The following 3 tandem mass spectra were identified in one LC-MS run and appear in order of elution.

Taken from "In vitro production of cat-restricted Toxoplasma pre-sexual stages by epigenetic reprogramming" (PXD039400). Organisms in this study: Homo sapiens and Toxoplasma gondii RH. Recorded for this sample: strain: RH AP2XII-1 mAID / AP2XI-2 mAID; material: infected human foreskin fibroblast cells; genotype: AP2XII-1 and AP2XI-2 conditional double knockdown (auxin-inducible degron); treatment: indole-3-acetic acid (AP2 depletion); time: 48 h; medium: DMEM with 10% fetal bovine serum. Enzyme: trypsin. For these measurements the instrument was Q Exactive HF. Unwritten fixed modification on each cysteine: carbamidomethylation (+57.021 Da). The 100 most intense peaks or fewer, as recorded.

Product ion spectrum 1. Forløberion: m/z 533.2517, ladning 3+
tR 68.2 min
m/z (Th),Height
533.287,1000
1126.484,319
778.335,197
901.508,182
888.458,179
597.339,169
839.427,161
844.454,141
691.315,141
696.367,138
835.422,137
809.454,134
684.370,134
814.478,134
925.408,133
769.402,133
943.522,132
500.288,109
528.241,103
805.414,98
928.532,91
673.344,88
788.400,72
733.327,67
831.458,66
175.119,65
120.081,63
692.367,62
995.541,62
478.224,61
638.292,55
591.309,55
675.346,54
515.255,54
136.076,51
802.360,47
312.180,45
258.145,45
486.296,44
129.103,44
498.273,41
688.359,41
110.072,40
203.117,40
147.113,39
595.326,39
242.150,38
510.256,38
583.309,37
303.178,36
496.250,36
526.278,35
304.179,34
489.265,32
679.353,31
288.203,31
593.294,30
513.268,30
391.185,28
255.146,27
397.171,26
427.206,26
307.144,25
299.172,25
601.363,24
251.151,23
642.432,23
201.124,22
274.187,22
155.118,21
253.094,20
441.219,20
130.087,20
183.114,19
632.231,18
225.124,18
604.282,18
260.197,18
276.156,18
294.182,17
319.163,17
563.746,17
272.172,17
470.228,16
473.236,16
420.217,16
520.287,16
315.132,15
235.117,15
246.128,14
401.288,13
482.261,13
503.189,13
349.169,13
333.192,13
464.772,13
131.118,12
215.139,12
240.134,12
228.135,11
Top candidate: IQVMSNFSYHDEK
Confidence in the match: 0.99
Other contenders: none close
Identified fragments:
ion	m/z
y9	1126.484
y6	778.335
y5	691.315
y7	925.408
y4	528.241
b6	673.344
Imm-F	120.081
Imm-Y	136.076
y2-H2O	258.145
y1-H2O	129.103
Imm-H	110.072
y1	147.113
b2	242.150
y3	391.185
y1-NH3	130.087
b2-NH3	225.124
b10++	604.282
y2	276.156
y9++	563.746
internal-SYHD	503.189
Likely co-fragmented peptide: YSGDQILIR (2+), giving y1 175.119, y2 288.203, y3 401.288, y5 642.432, y7 814.478, y8 901.508

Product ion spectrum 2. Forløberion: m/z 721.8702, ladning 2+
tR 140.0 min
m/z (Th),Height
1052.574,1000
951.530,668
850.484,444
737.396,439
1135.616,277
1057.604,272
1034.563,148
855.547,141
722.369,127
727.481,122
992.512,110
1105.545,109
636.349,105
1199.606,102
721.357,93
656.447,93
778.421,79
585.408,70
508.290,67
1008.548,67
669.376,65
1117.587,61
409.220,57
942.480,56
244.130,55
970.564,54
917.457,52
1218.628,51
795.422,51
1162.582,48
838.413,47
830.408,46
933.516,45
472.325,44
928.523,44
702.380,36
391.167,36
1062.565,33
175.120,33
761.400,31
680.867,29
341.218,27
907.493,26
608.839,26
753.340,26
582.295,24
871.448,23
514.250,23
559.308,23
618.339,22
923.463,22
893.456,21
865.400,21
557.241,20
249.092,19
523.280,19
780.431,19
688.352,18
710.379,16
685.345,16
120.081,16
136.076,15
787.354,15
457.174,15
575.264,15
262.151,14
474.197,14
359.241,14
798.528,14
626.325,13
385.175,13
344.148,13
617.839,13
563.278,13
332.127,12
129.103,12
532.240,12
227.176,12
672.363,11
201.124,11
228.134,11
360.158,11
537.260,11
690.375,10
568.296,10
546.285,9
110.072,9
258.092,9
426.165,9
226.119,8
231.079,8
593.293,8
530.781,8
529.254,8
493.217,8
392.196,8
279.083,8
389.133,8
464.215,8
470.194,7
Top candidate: SGVM[Oxidation]TTLTQVFSR
Confidence in the match: 0.99
Other contenders: none close
Identified fragments:
ion	m/z
y9	1052.574
y8	951.530
y7	850.484
y6	737.396
y10-CH4SO	1135.616
y9-H2O	1034.563
y5	636.349
y10	1199.606
y4	508.290
b11-CH4SO	1117.587
y3	409.220
b3	244.130
y8-H2O	933.516
b4	391.167
y1	175.120
y5-H2O	618.339
internal-M[Oxidation]T	249.092
Imm-F	120.081
y2	262.151
internal-QV	228.134
b3-H2O	226.119
internal-M[Oxidation]T-H2O	231.079
y3-NH3	392.196

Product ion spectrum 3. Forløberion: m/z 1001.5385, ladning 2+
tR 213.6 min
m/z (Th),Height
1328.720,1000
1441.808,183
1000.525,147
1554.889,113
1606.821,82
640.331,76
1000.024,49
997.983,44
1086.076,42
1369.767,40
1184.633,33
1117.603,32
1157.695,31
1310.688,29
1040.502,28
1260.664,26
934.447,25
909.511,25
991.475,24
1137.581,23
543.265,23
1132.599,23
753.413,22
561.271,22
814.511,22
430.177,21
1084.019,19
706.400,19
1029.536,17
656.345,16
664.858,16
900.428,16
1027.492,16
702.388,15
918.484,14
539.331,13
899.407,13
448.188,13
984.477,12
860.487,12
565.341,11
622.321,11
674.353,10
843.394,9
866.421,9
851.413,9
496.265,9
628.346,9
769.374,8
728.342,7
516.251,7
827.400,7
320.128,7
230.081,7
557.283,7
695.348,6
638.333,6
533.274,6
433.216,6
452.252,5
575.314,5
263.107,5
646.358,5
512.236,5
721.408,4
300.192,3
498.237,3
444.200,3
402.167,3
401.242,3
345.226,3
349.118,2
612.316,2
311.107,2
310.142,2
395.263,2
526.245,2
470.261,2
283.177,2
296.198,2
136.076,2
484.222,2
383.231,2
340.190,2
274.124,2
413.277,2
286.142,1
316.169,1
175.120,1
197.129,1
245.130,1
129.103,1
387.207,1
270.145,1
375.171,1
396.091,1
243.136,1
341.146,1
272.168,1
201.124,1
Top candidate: CTSVLLPNGTVTALTEGIR
Confidence in the match: 0.90
Other contenders: none close
Identified fragments:
ion	m/z
y13	1328.720
y14	1441.808
y15	1554.889
b5-H2O	543.265
b5	561.271
b4-H2O	430.177
b6-H2O	656.345
y13++	664.858
b4	448.188
y8	860.487
b6	674.353
a5	533.274
y5	575.314
a6	646.358
y14++	721.408
internal-SVL	300.192
internal-TSVL	401.242
y3	345.226
b3	349.118
internal-SVLL	413.277
y1	175.120
internal-TV	201.124